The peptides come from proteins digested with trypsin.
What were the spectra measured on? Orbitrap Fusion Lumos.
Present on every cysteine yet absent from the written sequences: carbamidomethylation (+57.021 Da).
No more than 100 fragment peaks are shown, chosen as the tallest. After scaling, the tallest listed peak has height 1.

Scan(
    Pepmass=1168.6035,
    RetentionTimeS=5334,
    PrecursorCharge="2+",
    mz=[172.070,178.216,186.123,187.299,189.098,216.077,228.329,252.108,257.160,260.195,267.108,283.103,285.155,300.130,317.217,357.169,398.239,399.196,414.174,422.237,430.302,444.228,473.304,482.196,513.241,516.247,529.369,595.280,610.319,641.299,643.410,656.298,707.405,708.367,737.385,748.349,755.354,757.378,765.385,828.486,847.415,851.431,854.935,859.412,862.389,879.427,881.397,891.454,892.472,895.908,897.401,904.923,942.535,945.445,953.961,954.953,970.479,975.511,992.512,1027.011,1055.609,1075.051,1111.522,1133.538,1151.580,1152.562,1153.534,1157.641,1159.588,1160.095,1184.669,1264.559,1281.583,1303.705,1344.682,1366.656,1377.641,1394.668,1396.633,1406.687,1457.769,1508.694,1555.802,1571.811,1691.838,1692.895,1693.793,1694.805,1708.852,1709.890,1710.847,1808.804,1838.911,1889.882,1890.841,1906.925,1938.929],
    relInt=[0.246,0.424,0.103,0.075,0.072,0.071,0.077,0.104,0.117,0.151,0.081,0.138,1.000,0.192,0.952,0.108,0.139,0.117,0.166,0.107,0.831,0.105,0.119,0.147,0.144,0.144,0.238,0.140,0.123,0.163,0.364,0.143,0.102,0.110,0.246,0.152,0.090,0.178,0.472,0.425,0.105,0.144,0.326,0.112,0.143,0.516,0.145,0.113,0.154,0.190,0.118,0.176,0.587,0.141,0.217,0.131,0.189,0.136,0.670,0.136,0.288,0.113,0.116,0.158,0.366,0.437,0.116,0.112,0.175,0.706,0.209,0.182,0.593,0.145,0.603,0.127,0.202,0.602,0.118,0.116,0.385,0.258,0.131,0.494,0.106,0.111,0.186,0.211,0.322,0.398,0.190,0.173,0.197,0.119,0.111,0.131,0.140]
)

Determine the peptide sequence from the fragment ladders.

The precursor has m/z 1168.6035 and charge 2+, which gives a neutral mass of 2335.192 Da.

Reading the y ions from the C-terminus, with water plus a proton (19.018) as the start:
y2 260.195: +241.177 = a gap that could be K + L/I
y3 317.217: +57.022 = G
y4 430.302: +113.085 = L/I
y5 529.369: +99.067 = V
y6 643.410: +114.041 = N
y8 828.486: +185.076 = a gap that could be A + N, or G + Q
y9 942.535: +114.049 = N
y10 1055.609: +113.074 = L/I
y11 1184.669: +129.060 = E
y12 1344.682: +160.013 = C(+57.02)
y13 1457.769: +113.087 = L/I
y14 1571.811: +114.042 = N
y15 1708.852: +137.041 = H
Going from the last y ion to the whole peptide (MH+): 627.35 = a stretch that the mass alone does not identify

b series from the N-terminal end, starting value H+ (1.007):
b2 172.070: +171.063 = a gap that could be G + N
b3 285.155: +113.085 = L/I
b4 398.239: +113.084 = L/I
b ion 765.385: +367.146 = a stretch that the mass alone does not identify
b ion 879.427: +114.042 = N
b ion 992.512: +113.085 = L/I
b ion 1281.583: +289.071 = a gap that could be C(+57.02) + E
b ion 1394.668: +113.085 = L/I
b ion 1508.694: +114.026 = N
b ion 1693.793: +185.099 = a gap that could be A + N, or G + K, or G + Q

From b 398.239, y 1708.852 and the neutral mass: 230.12 = a gap that could be M + V

Result: <171.063>LL<230.12>HNLCELN<185.099>NVLG<241.177>, incomplete where a mass is shown. Mass does not tell L from I, so L stands for either.

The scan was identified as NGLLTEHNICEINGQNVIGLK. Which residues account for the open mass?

171.063 = NG (calculated 171.064)
230.12 = TE (calculated 230.090)
185.099 = GQ (calculated 185.080)
241.177 = LK (calculated 241.179)
Whole peptide: calculated 2335.195 Da, measured 2335.192.

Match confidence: 99%
Identified fragments: 172.07 (b2), 252.11 (internal HN), 257.16 (a3), 260.20 (y2), 267.11 (internal EH), 285.16 (b3), 300.13 (internal NGQ), 317.22 (y3), 398.24 (b4), 399.20 (internal GQNV), 414.17 (internal NGQN), 430.30 (y4), 482.20 (internal TEHN), 516.25 (internal ICEI), 529.37 (y5), 610.32 (b6-H2O), 641.30 (b11^2), 643.41 (y6), 748.35 (b7-NH3), 765.39 (b7), 828.49 (y8), 851.43 (a8), 854.94 (y15^2), 862.39 (b8-NH3), 879.43 (b8), 895.91 (b16-NH3^2), 942.54 (y9), 945.45 (b17-NH3^2), 953.96 (b17^2), 992.51 (b9), 1055.61 (y10), 1159.59 (parent-H2O^2), 1160.10 (parent-NH3^2), 1184.67 (y11), 1264.56 (b11-NH3), 1281.58 (b11), 1344.68 (y12), 1377.64 (b12-NH3), 1394.67 (b12), 1457.77 (y13), 1508.69 (b13), 1571.81 (y14), 1691.84 (y15-NH3), 1693.79 (b15), 1694.81 (b15 M+1), 1708.85 (y15), 1889.88 (b17-NH3), 1906.93 (b17)